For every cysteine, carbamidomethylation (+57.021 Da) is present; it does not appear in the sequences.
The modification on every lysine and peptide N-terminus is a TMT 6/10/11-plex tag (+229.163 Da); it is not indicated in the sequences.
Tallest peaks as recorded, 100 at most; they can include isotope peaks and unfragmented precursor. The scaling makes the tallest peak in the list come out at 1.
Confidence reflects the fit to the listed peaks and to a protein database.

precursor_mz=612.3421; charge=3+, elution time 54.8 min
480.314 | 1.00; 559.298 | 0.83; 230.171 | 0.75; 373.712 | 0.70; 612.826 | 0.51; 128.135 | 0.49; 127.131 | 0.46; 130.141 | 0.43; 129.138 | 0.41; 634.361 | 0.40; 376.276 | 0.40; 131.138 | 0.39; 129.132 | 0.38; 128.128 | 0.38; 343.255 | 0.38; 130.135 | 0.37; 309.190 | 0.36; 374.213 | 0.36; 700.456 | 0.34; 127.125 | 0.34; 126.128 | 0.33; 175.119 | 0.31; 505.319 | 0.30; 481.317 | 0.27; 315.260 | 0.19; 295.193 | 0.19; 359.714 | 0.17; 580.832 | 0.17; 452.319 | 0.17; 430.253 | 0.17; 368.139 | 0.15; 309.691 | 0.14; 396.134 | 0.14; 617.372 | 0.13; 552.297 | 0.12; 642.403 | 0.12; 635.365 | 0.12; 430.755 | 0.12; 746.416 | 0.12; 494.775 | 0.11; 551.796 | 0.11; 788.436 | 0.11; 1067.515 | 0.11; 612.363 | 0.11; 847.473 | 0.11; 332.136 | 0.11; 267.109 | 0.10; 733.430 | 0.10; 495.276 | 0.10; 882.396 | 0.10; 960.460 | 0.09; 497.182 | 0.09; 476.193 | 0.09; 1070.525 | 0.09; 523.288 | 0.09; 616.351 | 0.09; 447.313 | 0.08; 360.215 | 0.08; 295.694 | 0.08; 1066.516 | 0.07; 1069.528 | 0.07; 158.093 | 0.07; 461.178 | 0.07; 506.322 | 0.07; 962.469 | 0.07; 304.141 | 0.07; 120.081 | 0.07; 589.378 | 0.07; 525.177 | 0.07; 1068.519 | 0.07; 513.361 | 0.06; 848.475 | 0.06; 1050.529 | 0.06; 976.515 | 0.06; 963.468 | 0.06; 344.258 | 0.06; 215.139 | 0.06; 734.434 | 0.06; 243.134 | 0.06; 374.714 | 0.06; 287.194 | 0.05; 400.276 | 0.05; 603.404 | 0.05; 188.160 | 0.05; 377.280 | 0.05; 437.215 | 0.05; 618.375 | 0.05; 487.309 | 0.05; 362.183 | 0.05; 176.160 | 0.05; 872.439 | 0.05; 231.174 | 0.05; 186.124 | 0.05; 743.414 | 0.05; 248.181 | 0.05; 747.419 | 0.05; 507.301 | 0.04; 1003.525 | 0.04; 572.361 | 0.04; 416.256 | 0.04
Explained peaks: 126.128: tag reporter; 127.125: tag reporter; 127.131: tag reporter; 128.128: tag reporter; 128.135: tag reporter; 129.132: tag reporter; 129.138: tag reporter; 130.135: tag reporter; 130.141: tag reporter; 131.138: tag reporter; 215.139: int EL-CO; 230.171: tag ion; 231.174: tag ion 13C; 243.134: int EL; 267.109: int HE; 309.190: b3++; 309.691: b3++ 13C; 315.260: a1; 343.255: b1; 344.258: b1 13C; 373.712: b4++; 374.213: b4++ 13C; 374.714: b4++ 13C2; 376.276: y1; 377.280: y1 13C; 430.253: b5++; 430.755: b5++ 13C; 452.319: a2; 480.314: b2; 481.317: b2 13C; 487.309: y2-H2O; 494.775: b6++; 495.276: b6++ 13C; 505.319: y2; 506.322: y2 13C; 551.796: b7++; 552.297: b7++ 13C; 589.378: a3; 616.351: y3-H2O; 617.372: b3; 618.375: b3 13C; 634.361: y3; 635.365: y3 13C; 733.430: y4; 734.434: y4 13C; 746.416: b4; 747.419: b4 13C; 847.473: y5; 848.475: y5 13C; 976.515: y6
Proposed peptide: LHHELENVEEK
Confidence in the match: very high, 99%
Modifications: only the fixed ones; Theoretical neutral mass: 1833.9991 Da; Precursor mass error: +2.9 ppm; Source protein: Microtubule cross-linking factor 3 (Mtcl3, Q6NZL0); Precursor neutral mass: 1834.004 Da; Order not shown by the fragments: none

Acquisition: The sample was taken from Mus musculus. Experimental condition: material: spinal cord, Triton X-100 insoluble fraction; extract: 0.5% Triton X-100 insoluble fraction. The protein sample was treated with trypsin for digestion. Spectrometer: Orbitrap Fusion Lumos.